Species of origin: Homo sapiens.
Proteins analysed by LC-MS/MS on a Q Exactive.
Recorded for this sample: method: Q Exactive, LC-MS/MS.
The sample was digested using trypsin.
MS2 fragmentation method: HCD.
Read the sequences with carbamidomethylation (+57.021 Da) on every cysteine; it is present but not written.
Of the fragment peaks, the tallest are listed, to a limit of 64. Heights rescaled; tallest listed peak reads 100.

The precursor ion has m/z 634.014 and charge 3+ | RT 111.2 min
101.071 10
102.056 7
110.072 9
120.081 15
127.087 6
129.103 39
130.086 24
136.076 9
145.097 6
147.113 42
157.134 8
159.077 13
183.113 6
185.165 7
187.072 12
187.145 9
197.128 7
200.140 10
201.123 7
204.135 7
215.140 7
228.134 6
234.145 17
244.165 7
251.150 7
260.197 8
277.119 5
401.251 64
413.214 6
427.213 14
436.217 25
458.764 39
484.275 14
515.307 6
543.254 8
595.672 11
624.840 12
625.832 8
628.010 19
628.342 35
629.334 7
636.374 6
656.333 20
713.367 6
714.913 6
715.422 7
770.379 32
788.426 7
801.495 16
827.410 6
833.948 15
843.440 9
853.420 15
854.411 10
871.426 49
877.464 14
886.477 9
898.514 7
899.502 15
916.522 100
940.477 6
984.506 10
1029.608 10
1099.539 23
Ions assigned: 147.11: y1; 234.15: y2; 801.50: y7; 401.25: y7++; 916.52: y8; 458.76: y8++; 1029.61: y9; 515.31: y9++; 714.91: y13++; 595.67: y16+++; 187.07: b2; 543.25: b5; 656.33: b6; 770.38: b7; 871.43: b8; 436.22: b8++; 984.51: b9; 1099.54: b10; 833.95: b15++; 877.46: b16++; 129.10: y1-H2O; 130.09: y1-NH3; 898.51: y8-H2O; 899.50: y8-NH3; 853.42: b8-H2O; 427.21: b8-H2O++; 159.08: a2; 628.01: precursor-H2O+++; 628.34: precursor-NH3+++; 187.15: int TL-CO; 197.13: int TL-H2O; 200.14: int IN-CO; 215.14: int TL; 228.13: int IN; 101.07: imm. Q; 102.06: imm. E
Match: DAERAINTLN[Deamidated]GLRLQSK
Confidence in the match: 99%
Alternative assignments: none
Mods: deamidation on N10
Molecular formula: C79H138N26O28
Calculated monoisotopic mass: 1899.0174 Da
Intensity explained: 77%
Bond coverage: 11 of 16
Source protein: ELAV-like protein 1 (ELAVL1, Q15717)
Position in protein: 73-89
Observed mass: 1899.020 Da